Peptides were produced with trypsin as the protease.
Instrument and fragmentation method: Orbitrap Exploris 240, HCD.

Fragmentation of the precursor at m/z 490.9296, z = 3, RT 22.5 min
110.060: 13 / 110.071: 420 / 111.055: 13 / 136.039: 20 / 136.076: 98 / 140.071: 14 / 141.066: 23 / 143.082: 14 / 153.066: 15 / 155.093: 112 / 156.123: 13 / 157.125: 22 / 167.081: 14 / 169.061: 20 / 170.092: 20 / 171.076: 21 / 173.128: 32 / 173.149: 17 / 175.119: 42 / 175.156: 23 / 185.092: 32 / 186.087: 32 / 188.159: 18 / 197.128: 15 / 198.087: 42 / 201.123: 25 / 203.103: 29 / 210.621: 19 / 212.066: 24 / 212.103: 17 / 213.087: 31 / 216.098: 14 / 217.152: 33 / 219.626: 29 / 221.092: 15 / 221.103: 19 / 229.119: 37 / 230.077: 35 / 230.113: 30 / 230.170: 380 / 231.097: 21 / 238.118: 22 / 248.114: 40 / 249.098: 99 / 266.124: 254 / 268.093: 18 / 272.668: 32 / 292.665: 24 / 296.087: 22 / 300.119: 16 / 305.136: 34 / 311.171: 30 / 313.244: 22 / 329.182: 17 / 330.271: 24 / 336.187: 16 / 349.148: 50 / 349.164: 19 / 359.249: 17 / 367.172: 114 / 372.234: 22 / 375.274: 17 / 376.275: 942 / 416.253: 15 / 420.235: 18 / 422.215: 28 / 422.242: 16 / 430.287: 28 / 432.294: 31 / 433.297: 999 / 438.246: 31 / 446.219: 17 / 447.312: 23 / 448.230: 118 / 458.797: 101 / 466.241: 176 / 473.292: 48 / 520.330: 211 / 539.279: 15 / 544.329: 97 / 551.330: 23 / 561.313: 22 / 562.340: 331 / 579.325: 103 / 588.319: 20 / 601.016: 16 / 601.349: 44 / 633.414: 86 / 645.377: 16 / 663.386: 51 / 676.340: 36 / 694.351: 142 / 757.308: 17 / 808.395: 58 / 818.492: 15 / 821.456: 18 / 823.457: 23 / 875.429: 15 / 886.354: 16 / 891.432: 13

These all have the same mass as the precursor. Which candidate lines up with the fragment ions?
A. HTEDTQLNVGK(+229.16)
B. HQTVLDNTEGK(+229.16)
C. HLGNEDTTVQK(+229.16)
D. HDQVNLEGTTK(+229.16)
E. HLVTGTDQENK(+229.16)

Candidate B.

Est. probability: 99%
Fragment assignments:
m/z 110.071: imm(H)
m/z 173.128: internal TV-CO
m/z 198.087: internal NT-H2O
m/z 201.123: internal TV
m/z 203.103: internal TE-CO
m/z 212.103: internal QT-H2O
m/z 213.087: internal TE-H2O
m/z 216.098: internal NT
m/z 217.152: y2 2+
m/z 229.119: internal LD
m/z 230.077: internal DN
m/z 230.113: internal QT
m/z 230.170: cleaved tag
m/z 231.097: internal TE
m/z 248.114: b2-H2O
m/z 249.098: b2-NH3
m/z 266.124: b2
m/z 272.668: y3-H2O 2+
m/z 311.171: internal QTV-H2O
m/z 329.182: internal QTV
m/z 349.164: b3-H2O
m/z 359.249: y1-NH3
m/z 367.172: b3
m/z 376.275: y1
m/z 433.297: y2
m/z 438.246: a4
m/z 446.219: b8-H2O 2+
m/z 448.230: b4-H2O
m/z 466.241: b4
m/z 544.329: y3-H2O
m/z 551.330: a5
m/z 561.313: b5-H2O
m/z 562.340: y3
m/z 579.325: b5
m/z 645.377: y4-H2O
m/z 663.386: y4
m/z 676.340: b6-H2O
m/z 694.351: b6
m/z 808.395: b7
m/z 875.429: y6-NH3
m/z 891.432: b8-H2O